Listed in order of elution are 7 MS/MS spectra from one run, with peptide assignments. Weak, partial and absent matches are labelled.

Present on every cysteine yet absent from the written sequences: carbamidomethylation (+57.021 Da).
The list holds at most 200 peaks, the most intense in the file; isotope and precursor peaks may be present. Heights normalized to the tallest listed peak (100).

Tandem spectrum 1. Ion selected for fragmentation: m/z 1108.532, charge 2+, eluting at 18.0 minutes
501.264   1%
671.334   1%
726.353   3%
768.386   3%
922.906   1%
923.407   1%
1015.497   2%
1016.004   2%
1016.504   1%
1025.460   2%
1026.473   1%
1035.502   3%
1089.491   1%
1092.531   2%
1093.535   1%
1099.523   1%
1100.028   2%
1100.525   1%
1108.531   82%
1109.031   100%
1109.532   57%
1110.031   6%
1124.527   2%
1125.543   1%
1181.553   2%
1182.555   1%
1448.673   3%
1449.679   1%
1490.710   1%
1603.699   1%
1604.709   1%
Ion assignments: 1109.031 (precursor++ M+1), 1108.531 (precursor++), 1109.532 (precursor++ M+2), 1110.031 (precursor++ M+3), 768.386 (y8), 726.353 (b8), 1448.673 (b16), 1035.502 (y11), 1015.497 (y22++), 1092.531 (y12), 1100.028 (precursor-NH3++), 1016.004 (y22++ M+1), 1181.553 (b13), 1124.527 (b12), 1025.460 (b11), 1449.679 (b16 M+1), 1490.710 (y16), 501.264 (y5), 1099.523 (precursor-H2O++), 1100.525 (precursor-NH3++ M+1), 1016.504 (y22++ M+2), 671.334 (y7), 1182.555 (b13 M+1), 1093.535 (y12 M+1)
ID: GETGPAGRP(ox)GEVGPP(ox)GPP(ox)GPAGEK (prob. 35%)

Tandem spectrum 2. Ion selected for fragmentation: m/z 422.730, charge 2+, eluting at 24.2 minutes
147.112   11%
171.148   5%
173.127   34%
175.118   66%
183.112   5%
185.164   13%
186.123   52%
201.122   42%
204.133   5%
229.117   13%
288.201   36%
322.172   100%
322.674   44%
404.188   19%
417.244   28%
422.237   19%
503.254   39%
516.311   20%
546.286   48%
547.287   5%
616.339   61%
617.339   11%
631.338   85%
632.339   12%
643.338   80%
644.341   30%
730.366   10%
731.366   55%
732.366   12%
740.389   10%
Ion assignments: 322.172 (y5++), 643.338 (y5), 175.118 (y1), 731.366 (y6 M+1), 546.286 (y4), 322.674 (y5++ M+1), 201.122 (b2), 288.201 (y2), 173.127 (a2), 644.341 (y5 M+1), 417.244 (y3), 732.366 (y6 M+2), 730.366 (y6), 183.112 (b2-H2O), 547.287 (y4 M+1)
ID: ISPEELR selected as M+1 (prob. 30%); LSPEEIR selected as M+1 (prob. 30%); LSPEELR selected as M+1 (prob. 30%)

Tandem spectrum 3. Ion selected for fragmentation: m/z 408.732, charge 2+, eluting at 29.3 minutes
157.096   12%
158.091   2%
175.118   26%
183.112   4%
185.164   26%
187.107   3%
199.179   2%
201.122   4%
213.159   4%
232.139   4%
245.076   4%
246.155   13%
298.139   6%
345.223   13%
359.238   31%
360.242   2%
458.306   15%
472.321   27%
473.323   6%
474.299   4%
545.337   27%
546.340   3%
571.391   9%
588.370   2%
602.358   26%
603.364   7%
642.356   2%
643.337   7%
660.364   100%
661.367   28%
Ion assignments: 660.364 (y6), 661.367 (y6 M+1), 545.337 (y5), 175.118 (y1), 458.306 (y4), 345.223 (y3), 157.096 (b2), 643.337 (y6-NH3), 232.139 (y2), 201.122 (internal SL), 183.112 (internal SL-H2O), 546.340 (y5 M+1), 158.091 (y1-NH3), 642.356 (y6-H2O)
ID: GVDSLLGR (prob. 90%)
Formula: C34H61N11O12; Stretches of unproven order: G1-V2

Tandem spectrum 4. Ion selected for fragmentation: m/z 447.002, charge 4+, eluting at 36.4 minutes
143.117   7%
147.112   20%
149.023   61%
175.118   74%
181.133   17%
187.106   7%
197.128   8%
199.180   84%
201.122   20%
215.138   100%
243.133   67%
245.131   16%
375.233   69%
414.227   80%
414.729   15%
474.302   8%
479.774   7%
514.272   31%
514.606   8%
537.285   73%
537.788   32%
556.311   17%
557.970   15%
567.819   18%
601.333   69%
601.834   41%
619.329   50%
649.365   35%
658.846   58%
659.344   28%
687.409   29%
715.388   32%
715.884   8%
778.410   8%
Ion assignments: 215.138 (internal IE-CO), 199.180 (a2), 414.227 (b7++), 175.118 (y1), 537.285 (y9++), 601.333 (y10++), 375.233 (y3), 243.133 (internal IE), 658.846 (y11++), 601.834 (y10++ M+1), 537.788 (y9++ M+1), 715.388 (y12++), 687.409 (y6), 659.344 (y11++ M+1), 201.122 (internal LS), 414.729 (b7++ M+1), 557.970 (y14+++), 715.884 (y12++ M+1), 474.302 (y4), 479.774 (y8++)
ID: IIELDKN(deam)RN(deam)NVVLSR (prob. 85%); IIELDKN(deam)RNN(deam)VVLSR (prob. 5%)
Formula: C76H133N23O26; Stretches of unproven order: I2-E3, R8-N9, N10-V11, L13-S14

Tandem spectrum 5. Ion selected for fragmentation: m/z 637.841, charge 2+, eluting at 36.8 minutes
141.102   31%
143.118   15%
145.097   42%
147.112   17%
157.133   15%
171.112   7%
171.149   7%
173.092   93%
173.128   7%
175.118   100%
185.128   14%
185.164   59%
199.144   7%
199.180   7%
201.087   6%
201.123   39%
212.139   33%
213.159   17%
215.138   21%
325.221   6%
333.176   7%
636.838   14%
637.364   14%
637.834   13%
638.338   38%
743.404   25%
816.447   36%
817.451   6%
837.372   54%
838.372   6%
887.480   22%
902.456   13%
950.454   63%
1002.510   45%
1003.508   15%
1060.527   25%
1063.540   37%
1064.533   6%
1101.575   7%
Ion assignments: 173.092 (b2), 1002.510 (y10), 145.097 (a2), 816.447 (y8), 887.480 (y9), 147.112 (y1), 1003.508 (y10 M+1), 1101.575 (y11), 333.176 (y3), 817.451 (y8 M+1)
ID: TAVDAGDVLVADK selected as M+1 (prob. 99%)
Formula: C54H92N14O21; Stretches of unproven order: T1-A2, G6-V10, A11-D12

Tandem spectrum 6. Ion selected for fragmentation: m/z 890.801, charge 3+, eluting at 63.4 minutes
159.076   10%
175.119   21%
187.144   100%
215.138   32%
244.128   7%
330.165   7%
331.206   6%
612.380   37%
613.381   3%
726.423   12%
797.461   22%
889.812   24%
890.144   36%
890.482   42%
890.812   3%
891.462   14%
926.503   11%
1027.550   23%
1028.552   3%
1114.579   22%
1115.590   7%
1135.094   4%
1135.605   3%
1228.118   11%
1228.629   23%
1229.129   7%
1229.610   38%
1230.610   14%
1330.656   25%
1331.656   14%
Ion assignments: 187.144 (a2), 612.380 (y6), 215.138 (b2), 1228.629 (y24++ M+1), 175.119 (y1), 726.423 (y7), 1228.118 (y24++), 1229.129 (y24++ M+2), 244.128 (internal DK), 330.165 (b3), 331.206 (y3), 613.381 (y6 M+1)
ID: TLDAGSDKPMPFLTIP(ox)GEGNPALGVR selected as M+1 (prob. 70%); TLDAGSDKPM(ox)PFLTIPGEGNPALGVR selected as M+1 (prob. 10%)

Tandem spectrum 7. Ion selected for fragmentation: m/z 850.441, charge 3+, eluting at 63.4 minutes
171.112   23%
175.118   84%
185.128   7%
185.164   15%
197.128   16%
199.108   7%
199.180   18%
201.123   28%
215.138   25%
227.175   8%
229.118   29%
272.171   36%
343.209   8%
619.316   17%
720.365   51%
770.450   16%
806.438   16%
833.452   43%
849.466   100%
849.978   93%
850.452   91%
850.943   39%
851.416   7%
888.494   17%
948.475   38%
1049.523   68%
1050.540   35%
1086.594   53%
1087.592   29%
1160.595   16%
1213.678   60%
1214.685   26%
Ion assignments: 175.118 (y1), 1049.523 (y9), 1086.594 (b10), 720.365 (y6), 833.452 (y7), 948.475 (y8), 272.171 (y2), 1050.540 (y20++), 229.118 (b2), 1087.592 (b10 M+1), 201.123 (a2), 215.138 (internal LT), 171.112 (internal PT-CO), 619.316 (y5), 888.494 (b8), 197.128 (internal VP), 1160.595 (y22++), 343.209 (y3), 199.108 (internal PT), 185.128 (internal AL)
ID: LDGYALRVPTPTGSATDLTFEAPR selected as M+1 (prob. 99%)
Formula: C113H178N30O37; Stretches of unproven order: L1-D2, G3-Y4, A5-V8, P9-T10, P11-A15, F20-E21

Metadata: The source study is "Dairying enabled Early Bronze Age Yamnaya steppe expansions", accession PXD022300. Sample conditions: organism: Homo sapiens; material: dental calculus (ancient). Proteins were subjected to digestion with trypsin. Acquisition was done on Q Exactive HF.